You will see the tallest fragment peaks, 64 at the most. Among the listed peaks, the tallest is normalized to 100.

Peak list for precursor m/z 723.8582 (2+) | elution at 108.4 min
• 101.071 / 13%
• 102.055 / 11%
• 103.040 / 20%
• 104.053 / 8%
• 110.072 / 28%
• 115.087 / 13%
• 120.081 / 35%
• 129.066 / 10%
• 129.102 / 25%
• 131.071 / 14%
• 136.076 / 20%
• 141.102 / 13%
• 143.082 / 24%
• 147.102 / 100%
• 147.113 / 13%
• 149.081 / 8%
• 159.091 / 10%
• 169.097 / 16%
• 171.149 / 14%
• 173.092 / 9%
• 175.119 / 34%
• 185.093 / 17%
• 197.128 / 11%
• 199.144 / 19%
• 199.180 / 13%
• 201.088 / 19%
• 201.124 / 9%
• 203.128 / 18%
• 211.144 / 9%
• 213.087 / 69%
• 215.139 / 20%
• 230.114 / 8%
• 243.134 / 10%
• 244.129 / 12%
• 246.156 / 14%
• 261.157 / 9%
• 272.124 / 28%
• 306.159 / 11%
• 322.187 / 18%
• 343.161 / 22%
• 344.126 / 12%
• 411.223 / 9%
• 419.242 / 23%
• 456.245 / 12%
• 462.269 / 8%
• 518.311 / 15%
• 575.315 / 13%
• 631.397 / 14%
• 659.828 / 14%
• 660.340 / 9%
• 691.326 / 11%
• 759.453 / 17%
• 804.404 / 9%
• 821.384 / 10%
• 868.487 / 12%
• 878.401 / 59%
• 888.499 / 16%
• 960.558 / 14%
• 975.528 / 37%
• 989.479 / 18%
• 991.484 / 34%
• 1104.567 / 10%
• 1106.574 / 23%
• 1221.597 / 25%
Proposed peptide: GAPDMSEQLVLMR
How sure: secure, 99%
Chemical formula: C60H103N17O20S2
Precursor mass error: +0.8 ppm
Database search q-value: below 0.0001
Precursor neutral mass: 1445.702 Da
Stretches of unproven order: G1-A2
Ion assignments:
• 101.071 / 13% <a2>
• 102.055 / 11% <imm E>
• 103.040 / 20% <?>
• 104.053 / 8% <imm M>
• 110.072 / 28% <?>
• 115.087 / 13% <?>
• 120.081 / 35% <?>
• 129.066 / 10% <b2>
• 129.102 / 25% <?>
• 131.071 / 14% <?>
• 136.076 / 20% <?>
• 141.102 / 13% <?>
• 143.082 / 24% <?>
• 147.102 / 100% <?>
• 147.113 / 13% <?>
• 149.081 / 8% <?>
• 159.091 / 10% <?>
• 169.097 / 16% <?>
• 171.149 / 14% <?>
• 173.092 / 9% <?>
• 175.119 / 34% <y1>
• 185.093 / 17% <?>
• 197.128 / 11% <?>
• 199.144 / 19% <?>
• 199.180 / 13% <?>
• 201.088 / 19% <?>
• 201.124 / 9% <?>
• 203.128 / 18% <?>
• 211.144 / 9% <?>
• 213.087 / 69% <?>
• 215.139 / 20% <?>
• 230.114 / 8% <?>
• 243.134 / 10% <?>
• 244.129 / 12% <?>
• 246.156 / 14% <?>
• 261.157 / 9% <?>
• 272.124 / 28% <?>
• 306.159 / 11% <y2>
• 322.187 / 18% <?>
• 343.161 / 22% <?>
• 344.126 / 12% <int. PDM>
• 411.223 / 9% <?>
• 419.242 / 23% <y3>
• 456.245 / 12% <?>
• 462.269 / 8% <?>
• 518.311 / 15% <y4>
• 575.315 / 13% <?>
• 631.397 / 14% <y5>
• 659.828 / 14% <y11++>
• 660.340 / 9% <?>
• 691.326 / 11% <?>
• 759.453 / 17% <y6>
• 804.404 / 9% <?>
• 821.384 / 10% <?>
• 868.487 / 12% <?>
• 878.401 / 59% <?>
• 888.499 / 16% <y7>
• 960.558 / 14% <?>
• 975.528 / 37% <y8>
• 989.479 / 18% <?>
• 991.484 / 34% <?>
• 1104.567 / 10% <?>
• 1106.574 / 23% <y9>
• 1221.597 / 25% <y10>

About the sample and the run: The origin of the sample is Chlamydomonas reinhardtii. Sample details: strain: 21gr (CC-1690, mt+); genotype: wild type; material: cilia. Protease for the digest: trypsin. The instrument was Q Exactive HF, and the fragmentation method was HCD.